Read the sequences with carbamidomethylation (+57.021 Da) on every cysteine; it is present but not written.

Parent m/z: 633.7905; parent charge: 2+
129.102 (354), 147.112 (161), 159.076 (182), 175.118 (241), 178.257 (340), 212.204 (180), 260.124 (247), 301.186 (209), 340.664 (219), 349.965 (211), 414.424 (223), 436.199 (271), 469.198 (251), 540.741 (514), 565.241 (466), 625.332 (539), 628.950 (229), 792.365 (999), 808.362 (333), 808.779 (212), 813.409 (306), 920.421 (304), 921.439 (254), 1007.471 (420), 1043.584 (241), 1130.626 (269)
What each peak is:
y(1) +R: 175.118
y(3) +TC: 436.199
y(4) +E: 565.241
y(7) +GAV: 792.365
y(8) +Q: 920.421
y(9) +S: 1007.471
b(2) +SA: 159.076
b(3) +T: 260.124
Assignment: SATSQGAVETCR [confident, 99%]
PTMs: only the fixed ones
Calculated monoisotopic mass: 1265.5670 Da
Cleavages seen: 7 of 11
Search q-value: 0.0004
Neutral mass: 1265.566 Da

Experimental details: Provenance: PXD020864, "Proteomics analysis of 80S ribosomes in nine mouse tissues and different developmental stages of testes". Species sampled: Mus musculus. Sample conditions: material: brain; time: adult; extract: 80S ribosome (monosome) proteins. Protein cleavage by trypsin. Spectra were recorded on Orbitrap Fusion Lumos using HCD fragmentation.